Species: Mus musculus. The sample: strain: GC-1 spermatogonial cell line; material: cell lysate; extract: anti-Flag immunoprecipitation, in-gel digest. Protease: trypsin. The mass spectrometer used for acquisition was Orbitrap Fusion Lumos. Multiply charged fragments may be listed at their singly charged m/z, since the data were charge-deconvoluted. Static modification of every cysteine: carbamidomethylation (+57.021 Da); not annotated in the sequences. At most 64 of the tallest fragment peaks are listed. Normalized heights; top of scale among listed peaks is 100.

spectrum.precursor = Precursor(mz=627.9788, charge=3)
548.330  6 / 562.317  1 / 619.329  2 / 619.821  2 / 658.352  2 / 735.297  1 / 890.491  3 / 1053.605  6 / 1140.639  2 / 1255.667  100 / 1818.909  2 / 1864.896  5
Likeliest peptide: KEM[Oxidation]TNDEKNTITNLSK
Confidence in the match: 0.60
Assigned peaks:
548.330  6 = unassigned / 562.317  1 = y5 / 619.329  2 = unassigned / 619.821  2 = unassigned / 658.352  2 = unassigned / 735.297  1 = b6 / 890.491  3 = y8 / 1053.605  6 = unassigned / 1140.639  2 = unassigned / 1255.667  100 = unassigned / 1818.909  2 = unassigned / 1864.896  5 = unassigned